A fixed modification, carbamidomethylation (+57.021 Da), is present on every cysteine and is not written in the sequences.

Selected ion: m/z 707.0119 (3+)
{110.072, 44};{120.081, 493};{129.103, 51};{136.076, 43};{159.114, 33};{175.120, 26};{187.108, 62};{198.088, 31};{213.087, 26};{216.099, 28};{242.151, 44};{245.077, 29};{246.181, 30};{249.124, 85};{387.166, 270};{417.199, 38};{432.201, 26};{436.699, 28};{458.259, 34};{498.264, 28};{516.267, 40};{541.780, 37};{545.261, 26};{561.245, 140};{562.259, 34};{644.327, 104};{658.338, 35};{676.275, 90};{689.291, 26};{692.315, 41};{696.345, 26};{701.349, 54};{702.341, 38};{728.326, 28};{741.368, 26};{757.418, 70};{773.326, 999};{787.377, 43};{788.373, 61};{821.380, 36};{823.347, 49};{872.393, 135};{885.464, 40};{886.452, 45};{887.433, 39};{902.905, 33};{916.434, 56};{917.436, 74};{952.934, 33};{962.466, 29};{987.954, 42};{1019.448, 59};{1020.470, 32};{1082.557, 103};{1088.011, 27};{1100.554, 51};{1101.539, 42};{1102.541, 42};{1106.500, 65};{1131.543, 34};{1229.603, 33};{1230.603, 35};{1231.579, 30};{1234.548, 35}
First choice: VSSELQIQQSFVPDECPR, 99%
Modifications: only the fixed ones
Molecular formula: C90H143N25O32S
Precursor error: +4.1 ppm
Protein: Peptidyl-prolyl cis-trans isomerase FKBP9 (Fkbp9, Q9Z247)
Residues: 32-49
Taxon: Mus musculus
Cleavage: one end was not made by the enzyme
Annotated peaks: 773.326 y6 | 120.081 imm(F) | 387.166 y6²⁺ | 561.245 y4 | 872.393 y7 | 644.327 b6 | 1082.557 b10-H2O | 676.275 y5 | 757.418 b7 | 1106.500 y9 | 187.108 b2 | 1019.448 y8 | 1100.554 b10 | 242.151 int LQ | 885.464 b8 | 516.267 b5 | 417.199 int SSEL | 1230.603 b11-NH3 | 1234.548 y10 | 1229.603 b11-H2O | 159.114 a2 | 198.088 int QS-H2O | 245.077 int DE | 436.699 y7²⁺ | 216.099 int QS | 498.264 b5-H2O | 213.087 int PD | 175.120 y1 | 432.201 y3

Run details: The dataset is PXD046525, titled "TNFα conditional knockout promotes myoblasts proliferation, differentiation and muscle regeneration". Source organism: Mus musculus. The study asks how loss of TNFα in muscle affects myoblast differentiation and which proteins in the TNFα pathway change. Primary myoblasts from floxed control and TNFα conditional knockout mice were differentiated for 2 days, and their nuclear and cytoplasmic proteins were profiled separately. Recorded for this sample: material: primary myoblasts; genotype: floxed control (Tnf flox); time: 2 days differentiation; extract: cytoplasmic protein fraction. The digestion used trypsin. The fragmentation method was HCD, and the measurements were made on Orbitrap Exploris 480.